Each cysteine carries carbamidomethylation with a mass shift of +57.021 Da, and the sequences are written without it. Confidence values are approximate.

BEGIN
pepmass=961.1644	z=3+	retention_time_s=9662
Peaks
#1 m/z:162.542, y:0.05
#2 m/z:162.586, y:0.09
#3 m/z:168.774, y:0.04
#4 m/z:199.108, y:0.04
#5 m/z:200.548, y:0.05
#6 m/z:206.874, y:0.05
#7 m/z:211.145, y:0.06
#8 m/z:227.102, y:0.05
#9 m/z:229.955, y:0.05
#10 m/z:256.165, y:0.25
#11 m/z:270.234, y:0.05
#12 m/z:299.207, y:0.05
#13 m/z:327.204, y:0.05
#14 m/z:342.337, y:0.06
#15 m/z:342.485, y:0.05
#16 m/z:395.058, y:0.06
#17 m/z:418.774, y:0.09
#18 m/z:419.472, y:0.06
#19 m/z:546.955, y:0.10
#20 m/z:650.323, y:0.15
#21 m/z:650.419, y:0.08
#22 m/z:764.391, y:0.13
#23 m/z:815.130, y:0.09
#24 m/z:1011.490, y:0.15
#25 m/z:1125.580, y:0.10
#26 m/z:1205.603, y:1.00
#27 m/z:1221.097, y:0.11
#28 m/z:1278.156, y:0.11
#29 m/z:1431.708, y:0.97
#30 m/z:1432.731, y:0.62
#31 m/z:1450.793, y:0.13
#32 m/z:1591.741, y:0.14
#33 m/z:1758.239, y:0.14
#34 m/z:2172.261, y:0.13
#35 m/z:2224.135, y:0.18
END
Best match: AALAGGTTMIVDHVIPEPGSSLLEAFER (uncertain)
Neutral mass: 2880.471 Da
Assignments:
* 199.108 = internal PE-CO
* 211.145 = internal IP
* 227.102 = internal PE
* 256.165 = b3
* 299.207 = a4
* 327.204 = b4
* 764.391 = y6
* 1205.603 = y11
* 1278.156 = y24++
* 1431.708 = y13
* 1450.793 = b15

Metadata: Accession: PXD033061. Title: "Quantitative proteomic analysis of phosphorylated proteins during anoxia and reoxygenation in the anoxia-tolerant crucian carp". Sample source (organism): Carassius carassius. Proteins were cut into peptides with trypsin. The mass spectrometer used for acquisition was Q Exactive.